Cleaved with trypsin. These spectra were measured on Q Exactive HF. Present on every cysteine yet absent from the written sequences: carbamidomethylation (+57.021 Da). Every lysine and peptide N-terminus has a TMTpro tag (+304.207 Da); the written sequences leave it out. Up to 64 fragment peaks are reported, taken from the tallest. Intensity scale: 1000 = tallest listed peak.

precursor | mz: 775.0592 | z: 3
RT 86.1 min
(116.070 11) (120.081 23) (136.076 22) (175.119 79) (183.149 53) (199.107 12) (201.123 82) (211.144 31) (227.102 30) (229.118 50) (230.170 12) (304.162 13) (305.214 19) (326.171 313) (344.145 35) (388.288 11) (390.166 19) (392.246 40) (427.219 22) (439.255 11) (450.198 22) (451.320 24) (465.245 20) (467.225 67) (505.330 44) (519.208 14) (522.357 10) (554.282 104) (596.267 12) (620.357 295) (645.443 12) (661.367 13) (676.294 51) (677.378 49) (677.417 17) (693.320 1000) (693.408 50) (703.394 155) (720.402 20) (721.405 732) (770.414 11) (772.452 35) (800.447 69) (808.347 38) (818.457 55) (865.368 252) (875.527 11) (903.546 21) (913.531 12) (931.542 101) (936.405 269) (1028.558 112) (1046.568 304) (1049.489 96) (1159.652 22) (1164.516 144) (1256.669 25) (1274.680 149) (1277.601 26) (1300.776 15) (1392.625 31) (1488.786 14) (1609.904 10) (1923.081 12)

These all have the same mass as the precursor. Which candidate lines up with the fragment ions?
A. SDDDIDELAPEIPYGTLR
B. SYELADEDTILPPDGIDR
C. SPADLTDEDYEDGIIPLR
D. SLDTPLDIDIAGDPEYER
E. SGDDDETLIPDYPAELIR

D
Match counts for b and y ions: 2 for A, 2 for B, 2 for C, 21 for D and 2 for E.

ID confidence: very high
Peaks accounted for:
136.076	immonium Y
175.119	y1
183.149	int. PL-CO
199.107	int. TP
201.123	int. LD-CO
211.144	int. PL
227.102	int. PE
229.118	int. LD
304.162	y2
305.214	cleaved tag
326.171	int. PLD
344.145	int. DID
390.166	int. PEY
392.246	b1
427.219	int. LDTP
439.255	int. PLDI
450.198	y3-NH3
467.225	y3
505.330	b2
519.208	int. PEYE
554.282	int. PLDID
596.267	y4
620.357	b3
676.294	y5-NH3
693.320	y5
693.408	a4
703.394	b4-H2O
721.405	b4
800.447	b5-H2O
808.347	y6
818.457	b5
865.368	y7
903.546	a6
913.531	b6-H2O
931.542	b6
936.405	y8
1028.558	b7-H2O
1046.568	b7
1049.489	y9
1159.652	b8
1164.516	y10
1256.669	b9-H2O
1274.680	b9
1277.601	y11
1392.625	y12